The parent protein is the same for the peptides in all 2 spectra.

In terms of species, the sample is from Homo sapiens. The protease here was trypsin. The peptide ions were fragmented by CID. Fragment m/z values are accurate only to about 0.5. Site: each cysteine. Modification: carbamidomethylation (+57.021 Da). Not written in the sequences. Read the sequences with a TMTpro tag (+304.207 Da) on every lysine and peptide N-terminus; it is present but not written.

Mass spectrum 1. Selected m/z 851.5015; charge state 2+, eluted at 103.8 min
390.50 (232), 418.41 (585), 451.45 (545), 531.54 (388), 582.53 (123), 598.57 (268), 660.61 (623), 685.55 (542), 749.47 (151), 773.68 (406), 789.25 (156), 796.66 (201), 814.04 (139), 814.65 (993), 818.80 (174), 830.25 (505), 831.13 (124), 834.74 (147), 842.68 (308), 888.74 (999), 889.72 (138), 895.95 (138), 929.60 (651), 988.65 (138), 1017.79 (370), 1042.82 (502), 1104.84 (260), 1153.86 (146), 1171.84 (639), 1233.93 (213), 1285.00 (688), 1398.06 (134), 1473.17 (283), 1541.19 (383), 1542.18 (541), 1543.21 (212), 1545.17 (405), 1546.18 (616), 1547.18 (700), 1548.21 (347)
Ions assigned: 390.50 [a1] | 418.41 [b1] | 451.45 [y1] | 531.54 [b2] | 598.57 [y2] | 660.61 [b3] | 685.55 [y3] | 773.68 [b4] | 796.66 [y4-H2O] | 814.65 [y4] | 842.68 [parent-H2O 2+] | 888.74 [b5] | 889.72 [b5 isotope] | 929.60 [y5] | 1017.79 [b6] | 1042.82 [y6] | 1104.84 [b7] | 1153.86 [y7-H2O] | 1171.84 [y7] | 1233.93 [b8-H2O] | 1285.00 [y8]
Sequence: LIELDESFK [secure, 99%]

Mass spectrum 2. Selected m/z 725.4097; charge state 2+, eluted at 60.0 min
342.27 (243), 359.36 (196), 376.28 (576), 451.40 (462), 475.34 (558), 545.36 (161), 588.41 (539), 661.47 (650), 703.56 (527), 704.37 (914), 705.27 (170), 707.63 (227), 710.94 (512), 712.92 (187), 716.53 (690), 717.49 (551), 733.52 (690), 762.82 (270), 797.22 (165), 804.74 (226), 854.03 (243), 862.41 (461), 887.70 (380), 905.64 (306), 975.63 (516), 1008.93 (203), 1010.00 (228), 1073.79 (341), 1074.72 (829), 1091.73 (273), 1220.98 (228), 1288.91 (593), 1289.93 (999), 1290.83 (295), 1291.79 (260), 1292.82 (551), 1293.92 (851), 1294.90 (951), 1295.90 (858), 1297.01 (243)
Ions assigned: 342.27 [y3-NH3] | 359.36 [y3] | 376.28 [b1] | 475.34 [b2] | 545.36 [y4] | 588.41 [b3] | 716.53 [parent-H2O 2+] | 733.52 [y6] | 804.74 [b5] | 862.41 [y7] | 905.64 [b6] | 975.63 [y8] | 1074.72 [y9] | 1091.73 [b7]
Sequence: AVLESTWPSR [secure, 99%]

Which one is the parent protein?
C-myc promoter-binding protein (DENND4A, Q7Z401).